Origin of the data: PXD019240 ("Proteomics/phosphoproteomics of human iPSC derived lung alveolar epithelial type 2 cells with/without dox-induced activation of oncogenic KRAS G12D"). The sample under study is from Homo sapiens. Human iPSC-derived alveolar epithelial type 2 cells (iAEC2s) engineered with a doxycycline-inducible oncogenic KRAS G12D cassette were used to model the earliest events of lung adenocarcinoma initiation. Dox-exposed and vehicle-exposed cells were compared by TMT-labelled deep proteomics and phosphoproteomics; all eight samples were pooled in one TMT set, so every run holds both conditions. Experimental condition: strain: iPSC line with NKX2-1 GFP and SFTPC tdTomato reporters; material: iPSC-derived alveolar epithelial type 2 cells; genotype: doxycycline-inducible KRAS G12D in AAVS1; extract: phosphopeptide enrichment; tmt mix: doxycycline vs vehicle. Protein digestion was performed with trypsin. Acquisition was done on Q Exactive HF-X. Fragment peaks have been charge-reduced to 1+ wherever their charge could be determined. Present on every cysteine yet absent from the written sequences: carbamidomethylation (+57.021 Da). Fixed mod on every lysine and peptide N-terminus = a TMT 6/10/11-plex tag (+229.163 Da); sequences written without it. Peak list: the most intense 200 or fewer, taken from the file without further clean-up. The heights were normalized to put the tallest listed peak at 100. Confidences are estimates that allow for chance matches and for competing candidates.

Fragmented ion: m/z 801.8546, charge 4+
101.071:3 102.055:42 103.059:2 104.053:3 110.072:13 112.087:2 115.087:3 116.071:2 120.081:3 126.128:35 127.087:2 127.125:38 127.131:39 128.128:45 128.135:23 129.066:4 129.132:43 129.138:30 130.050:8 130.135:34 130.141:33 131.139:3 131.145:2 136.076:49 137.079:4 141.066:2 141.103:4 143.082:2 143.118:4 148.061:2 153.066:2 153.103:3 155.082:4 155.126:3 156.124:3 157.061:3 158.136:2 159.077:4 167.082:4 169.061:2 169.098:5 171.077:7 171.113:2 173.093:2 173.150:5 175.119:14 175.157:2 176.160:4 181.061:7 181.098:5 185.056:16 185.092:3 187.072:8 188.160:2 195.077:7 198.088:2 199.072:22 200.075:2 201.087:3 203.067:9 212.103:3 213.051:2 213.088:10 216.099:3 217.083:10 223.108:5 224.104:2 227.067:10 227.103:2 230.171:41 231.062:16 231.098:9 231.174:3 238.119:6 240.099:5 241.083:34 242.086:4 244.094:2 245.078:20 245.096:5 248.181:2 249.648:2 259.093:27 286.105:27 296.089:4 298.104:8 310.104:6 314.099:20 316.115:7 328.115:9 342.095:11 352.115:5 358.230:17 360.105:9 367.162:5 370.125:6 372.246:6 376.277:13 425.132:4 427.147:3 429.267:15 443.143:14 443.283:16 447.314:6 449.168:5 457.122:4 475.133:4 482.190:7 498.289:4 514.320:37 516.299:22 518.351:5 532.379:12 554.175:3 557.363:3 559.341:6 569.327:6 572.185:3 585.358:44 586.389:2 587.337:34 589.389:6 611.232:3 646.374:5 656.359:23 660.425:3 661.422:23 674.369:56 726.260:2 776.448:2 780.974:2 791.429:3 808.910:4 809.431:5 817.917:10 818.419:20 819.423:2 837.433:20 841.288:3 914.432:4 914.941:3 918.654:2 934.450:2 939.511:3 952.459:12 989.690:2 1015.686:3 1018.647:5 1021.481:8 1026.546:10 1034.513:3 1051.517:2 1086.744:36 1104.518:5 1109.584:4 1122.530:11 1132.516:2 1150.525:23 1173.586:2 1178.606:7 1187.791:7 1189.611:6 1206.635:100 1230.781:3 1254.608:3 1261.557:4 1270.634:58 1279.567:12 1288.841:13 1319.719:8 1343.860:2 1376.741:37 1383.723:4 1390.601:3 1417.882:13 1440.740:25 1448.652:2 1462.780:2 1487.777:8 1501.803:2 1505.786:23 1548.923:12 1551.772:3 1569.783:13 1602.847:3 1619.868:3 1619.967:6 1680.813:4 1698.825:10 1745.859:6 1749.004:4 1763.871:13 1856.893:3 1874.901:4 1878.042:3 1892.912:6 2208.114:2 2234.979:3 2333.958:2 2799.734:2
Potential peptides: {"QASASYDS(+79.97)EEEEEGLPM(+15.99)SYDEKR": 0.99}
Mods: phosphorylation on S8 and oxidation on M17
Formula: C125[13C]8H205N30[15N]2O55PS
Calculated monoisotopic mass: 3203.3895 Da
Precursor error: -0.1 ppm
Intensity explained: 55%
Bond coverage: 20 of 22
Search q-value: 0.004
Neutral mass: 3203.389 Da
Annotated peaks: 1206.635 -> y8-CH4SO, 1270.634 -> y8, 674.369 -> b5, 136.076 -> immonium Y, 128.128 -> tag reporter, 129.132 -> tag reporter, 102.055 -> immonium E, 230.171 -> intact tag, 127.131 -> tag reporter, 127.125 -> tag reporter, 1376.741 -> y10-CH4SO, 126.128 -> tag reporter, 130.135 -> tag reporter, 587.337 -> b4, 130.141 -> tag reporter, 129.138 -> tag reporter, 1440.740 -> y10, 661.422 -> y3, 656.359 -> b5-H2O, 1505.786 -> y11-CH4SO, 128.135 -> tag reporter, 1150.525 -> b9-H3PO4, 516.299 -> b3, 837.433 -> b6, 358.230 -> b1, 429.267 -> b2, 175.119 -> y1, 1569.783 -> y11, 1763.871 -> y13-CH4SO, 1279.567 -> b10-H3PO4, 532.379 -> y2, 952.459 -> b7, 1698.825 -> y12, 1026.546 -> y6, 1021.481 -> b8-H3PO4, 1319.719 -> y9-CH4SO, 298.104 -> int. EEG-H2O, 316.115 -> int. EEG, 559.341 -> a4, 1892.912 -> y14-CH4SO, 569.327 -> b4-H2O, 646.374 -> a5, 137.079 -> immonium Y 13C, 1383.723 -> y9, 498.289 -> b3-H2O, 1109.584 -> y7-CH4SO, 914.432 -> y13++, 1680.813 -> y12-H2O, 131.139 -> tag reporter, 101.071 -> immonium Q, 939.511 -> y5, 914.941 -> y13++ 13C, 231.174 -> intact tag 13C, 104.053 -> immonium M, 1551.772 -> y11-H2O, 934.450 -> b7-H2O, 776.448 -> y4, 103.059 -> immonium E 13C, 131.145 -> tag reporter, 112.087 -> immonium R-NH3, 1173.586 -> y7